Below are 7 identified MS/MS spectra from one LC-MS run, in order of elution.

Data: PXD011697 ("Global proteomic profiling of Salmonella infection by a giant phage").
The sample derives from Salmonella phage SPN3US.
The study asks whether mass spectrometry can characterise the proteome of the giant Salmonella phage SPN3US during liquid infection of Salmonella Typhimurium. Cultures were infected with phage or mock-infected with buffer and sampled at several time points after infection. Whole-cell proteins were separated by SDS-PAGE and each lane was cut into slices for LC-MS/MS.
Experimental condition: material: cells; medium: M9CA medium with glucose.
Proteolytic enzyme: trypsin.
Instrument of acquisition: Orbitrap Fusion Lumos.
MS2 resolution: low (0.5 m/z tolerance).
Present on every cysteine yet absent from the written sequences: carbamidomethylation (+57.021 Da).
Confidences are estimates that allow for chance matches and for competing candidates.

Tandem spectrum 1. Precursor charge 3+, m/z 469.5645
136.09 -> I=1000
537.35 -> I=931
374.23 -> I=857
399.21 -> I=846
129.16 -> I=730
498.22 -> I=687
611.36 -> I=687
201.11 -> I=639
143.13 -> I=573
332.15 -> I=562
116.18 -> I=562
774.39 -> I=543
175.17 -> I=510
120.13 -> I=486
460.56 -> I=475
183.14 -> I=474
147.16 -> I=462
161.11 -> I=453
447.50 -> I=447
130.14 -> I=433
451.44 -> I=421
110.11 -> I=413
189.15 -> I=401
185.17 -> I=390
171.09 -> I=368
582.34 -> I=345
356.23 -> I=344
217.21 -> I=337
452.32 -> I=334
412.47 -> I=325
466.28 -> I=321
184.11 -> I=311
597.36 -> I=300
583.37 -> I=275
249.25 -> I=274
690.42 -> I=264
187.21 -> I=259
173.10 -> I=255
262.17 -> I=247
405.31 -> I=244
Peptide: STTDDLYLVHDK (0.99)
Assignments:
110.11  imm. H
129.16  y1-H2O
136.09  imm. Y
147.16  y1
161.11  a2
171.09  b2-H2O
189.15  b2
262.17  y2
399.21  y3
405.31  b4
498.22  y4
611.36  y5
774.39  y6

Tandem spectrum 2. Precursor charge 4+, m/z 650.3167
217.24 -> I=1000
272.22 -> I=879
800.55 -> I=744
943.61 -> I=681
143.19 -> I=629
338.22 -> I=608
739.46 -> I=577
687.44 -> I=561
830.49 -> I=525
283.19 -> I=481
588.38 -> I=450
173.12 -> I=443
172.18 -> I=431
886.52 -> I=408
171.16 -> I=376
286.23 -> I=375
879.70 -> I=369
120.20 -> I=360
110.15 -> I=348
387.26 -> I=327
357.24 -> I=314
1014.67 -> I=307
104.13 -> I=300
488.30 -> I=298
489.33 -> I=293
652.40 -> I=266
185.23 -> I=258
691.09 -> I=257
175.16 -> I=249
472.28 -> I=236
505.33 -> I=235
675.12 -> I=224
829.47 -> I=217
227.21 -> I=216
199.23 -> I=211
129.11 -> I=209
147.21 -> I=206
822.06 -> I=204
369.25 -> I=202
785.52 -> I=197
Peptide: MIAEMHQDFDALNILRPDSEPR (0.90)
Assignments:
104.13  imm. M
110.15  imm. H
120.20  imm. F
175.16  y1
217.24  a2
227.21  b2-H2O
272.22  y2
357.24  b6^2
488.30  y4
675.12  y17^3
691.09  y12^2
785.52  y20^3
822.06  y14^2
879.70  y15^2
943.61  y16^2

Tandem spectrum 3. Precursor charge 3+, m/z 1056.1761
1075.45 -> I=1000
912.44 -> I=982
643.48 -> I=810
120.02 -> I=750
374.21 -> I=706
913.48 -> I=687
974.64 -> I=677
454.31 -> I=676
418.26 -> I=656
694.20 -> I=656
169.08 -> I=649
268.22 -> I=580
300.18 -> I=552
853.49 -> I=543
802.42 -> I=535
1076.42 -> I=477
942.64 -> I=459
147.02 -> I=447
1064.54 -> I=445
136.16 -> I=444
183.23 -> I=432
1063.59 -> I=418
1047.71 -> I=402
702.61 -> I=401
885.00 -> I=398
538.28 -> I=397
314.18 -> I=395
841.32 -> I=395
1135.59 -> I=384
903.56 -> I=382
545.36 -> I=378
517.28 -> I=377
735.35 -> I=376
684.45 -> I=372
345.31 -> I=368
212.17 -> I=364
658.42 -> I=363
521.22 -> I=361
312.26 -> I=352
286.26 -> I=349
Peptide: LDGASLHFAPM(ox)EFPAVADFACTTALVEAAK (0.90)
Assignments:
120.02  imm. F
147.02  y1
286.26  b3
418.26  y4
517.28  y5
643.48  b12^2
694.20  b7
802.42  y8
841.32  b8
903.56  y9
912.44  b9
913.48  b9 iso1
1063.59  y10

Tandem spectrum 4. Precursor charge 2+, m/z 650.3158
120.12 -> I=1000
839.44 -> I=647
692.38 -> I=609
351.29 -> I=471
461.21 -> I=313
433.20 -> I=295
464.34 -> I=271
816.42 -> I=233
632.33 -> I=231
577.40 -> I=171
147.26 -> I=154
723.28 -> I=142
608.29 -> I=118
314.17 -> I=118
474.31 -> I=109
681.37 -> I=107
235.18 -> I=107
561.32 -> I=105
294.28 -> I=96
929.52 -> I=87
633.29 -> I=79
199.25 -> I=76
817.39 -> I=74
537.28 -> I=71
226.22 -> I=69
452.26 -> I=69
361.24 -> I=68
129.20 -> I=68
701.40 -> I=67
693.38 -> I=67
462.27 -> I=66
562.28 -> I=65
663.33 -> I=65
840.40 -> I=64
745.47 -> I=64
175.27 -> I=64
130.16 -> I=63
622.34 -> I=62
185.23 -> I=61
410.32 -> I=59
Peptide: (pyro)-QSDFFDIIGFK (0.99)
Assignments:
120.12  imm. F
129.20  y1-H2O
147.26  y1
199.25  b2
294.28  y2
314.17  b3
351.29  y3
433.20  a4
461.21  b4
462.27  b4 iso1
464.34  y4
577.40  y5
608.29  b5
692.38  y6
693.38  y6 iso1
723.28  b6
839.44  y7
840.40  y7 iso1

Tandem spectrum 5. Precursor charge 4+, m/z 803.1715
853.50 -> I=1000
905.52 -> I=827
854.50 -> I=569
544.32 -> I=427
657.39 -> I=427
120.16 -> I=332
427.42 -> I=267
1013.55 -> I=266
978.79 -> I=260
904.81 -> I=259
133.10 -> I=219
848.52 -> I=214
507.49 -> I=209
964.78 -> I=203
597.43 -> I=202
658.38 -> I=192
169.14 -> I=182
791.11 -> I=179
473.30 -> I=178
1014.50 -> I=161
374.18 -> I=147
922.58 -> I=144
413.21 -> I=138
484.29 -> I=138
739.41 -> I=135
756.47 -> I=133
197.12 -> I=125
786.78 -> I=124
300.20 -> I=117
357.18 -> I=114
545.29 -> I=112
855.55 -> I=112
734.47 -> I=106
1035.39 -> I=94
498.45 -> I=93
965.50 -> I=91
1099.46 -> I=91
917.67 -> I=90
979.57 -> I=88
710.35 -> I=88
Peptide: LPSDLAIATFGDHELLDFLQCPVLAVAQR (0.99)
Assignments:
120.16  imm. F
357.18  y3-NH3
374.18  y3
413.21  b4
427.42  y8^2
473.30  y4
507.49  y9^2
544.32  y5
545.29  y5 iso1
597.43  b6
657.39  y6
658.38  y6 iso1
710.35  b7
734.47  b14^2
739.41  y7-NH3
756.47  y7
791.11  b15^2
853.50  y8
854.50  y8 iso1
904.81  b17^2
978.79  b18^2
1013.55  y9
1014.50  y9 iso1
1035.39  b19^2
1099.46  b20^2

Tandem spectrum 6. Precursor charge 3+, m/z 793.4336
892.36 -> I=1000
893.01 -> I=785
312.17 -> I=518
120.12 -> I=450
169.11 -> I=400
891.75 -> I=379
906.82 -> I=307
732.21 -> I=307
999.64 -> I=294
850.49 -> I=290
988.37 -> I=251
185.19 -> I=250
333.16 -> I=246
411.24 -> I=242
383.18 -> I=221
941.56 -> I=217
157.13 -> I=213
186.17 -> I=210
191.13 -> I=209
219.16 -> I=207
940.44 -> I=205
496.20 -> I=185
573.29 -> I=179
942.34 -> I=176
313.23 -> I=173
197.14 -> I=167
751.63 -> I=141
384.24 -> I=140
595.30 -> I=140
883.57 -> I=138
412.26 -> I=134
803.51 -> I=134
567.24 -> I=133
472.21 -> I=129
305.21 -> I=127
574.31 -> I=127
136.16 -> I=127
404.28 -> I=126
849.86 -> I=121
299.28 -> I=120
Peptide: FANAYLANITFLVHNALSLGTK (0.90)
Assignments:
120.12  imm. F
136.16  imm. Y
191.13  a2
219.16  b2
305.21  y3
333.16  b3
404.28  b4
567.24  b5
803.51  y8
849.86  y16^2
906.82  y17^2
940.44  y9
988.37  y18^2

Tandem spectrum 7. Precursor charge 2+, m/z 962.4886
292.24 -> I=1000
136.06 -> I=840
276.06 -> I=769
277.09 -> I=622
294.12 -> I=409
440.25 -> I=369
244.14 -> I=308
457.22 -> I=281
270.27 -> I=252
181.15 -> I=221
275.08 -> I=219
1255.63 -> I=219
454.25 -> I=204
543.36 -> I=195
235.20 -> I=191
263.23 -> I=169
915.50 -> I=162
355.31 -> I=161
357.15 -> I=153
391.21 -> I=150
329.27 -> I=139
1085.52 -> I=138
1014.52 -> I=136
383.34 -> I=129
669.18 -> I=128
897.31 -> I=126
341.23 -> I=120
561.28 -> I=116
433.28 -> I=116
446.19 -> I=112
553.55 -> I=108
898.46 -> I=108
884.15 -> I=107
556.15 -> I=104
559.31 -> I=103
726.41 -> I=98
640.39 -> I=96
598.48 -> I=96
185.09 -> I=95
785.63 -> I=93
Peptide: DAGINTDDIVALGLVYQF (0.99)
Assignments:
136.06  imm. Y
244.14  b3
276.06  y2-H2O
294.12  y2
329.27  a4
357.15  b4
440.25  y3-NH3
454.25  b5-NH3
457.22  y3
556.15  y4
669.18  b7-H2O or y5
726.41  y6
897.31  b9-H2O
915.50  b9
1014.52  b10
1085.52  b11
1255.63  b13